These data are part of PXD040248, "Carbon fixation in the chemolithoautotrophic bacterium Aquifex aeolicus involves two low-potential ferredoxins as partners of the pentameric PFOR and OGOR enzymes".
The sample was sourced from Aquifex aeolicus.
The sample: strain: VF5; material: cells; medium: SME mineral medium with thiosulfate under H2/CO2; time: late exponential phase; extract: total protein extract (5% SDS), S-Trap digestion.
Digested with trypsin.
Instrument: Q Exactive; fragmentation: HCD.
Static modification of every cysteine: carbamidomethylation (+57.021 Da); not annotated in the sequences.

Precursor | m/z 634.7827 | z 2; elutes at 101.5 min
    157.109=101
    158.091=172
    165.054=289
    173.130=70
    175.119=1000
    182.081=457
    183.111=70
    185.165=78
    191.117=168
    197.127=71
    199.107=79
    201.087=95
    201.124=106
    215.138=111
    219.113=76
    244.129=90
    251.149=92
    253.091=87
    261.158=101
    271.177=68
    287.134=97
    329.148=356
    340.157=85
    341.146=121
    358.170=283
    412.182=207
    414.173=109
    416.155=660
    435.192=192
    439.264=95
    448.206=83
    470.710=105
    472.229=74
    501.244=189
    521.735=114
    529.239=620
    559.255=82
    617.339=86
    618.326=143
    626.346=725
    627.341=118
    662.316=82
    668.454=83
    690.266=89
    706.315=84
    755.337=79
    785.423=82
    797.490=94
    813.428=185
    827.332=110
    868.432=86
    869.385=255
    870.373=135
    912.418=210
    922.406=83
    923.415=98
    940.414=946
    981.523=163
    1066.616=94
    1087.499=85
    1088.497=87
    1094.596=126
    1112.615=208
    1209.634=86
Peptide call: YDHLPENAFY (firm)
PTMs: none; Formula: C60H77N13O18; Calculated monoisotopic mass: 1267.5510 Da; Intensity explained: 39%; Bonds covered: 6 of 9; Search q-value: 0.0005; Protein: ATP synthase subunit beta (atpD, O67828); Position in protein: 450-459
Fragment ions: 182.081 = y1; 329.148 = y2; 416.155 = b3; 529.239 = b4; 755.337 = b6; 869.385 = b7; 435.192 = b7²⁺; 940.414 = b8; 470.710 = b8²⁺; 922.406 = b8-H2O; 501.244 = a4; 912.418 = a8; 341.146 = internal-PEN; 412.182 = internal-PENA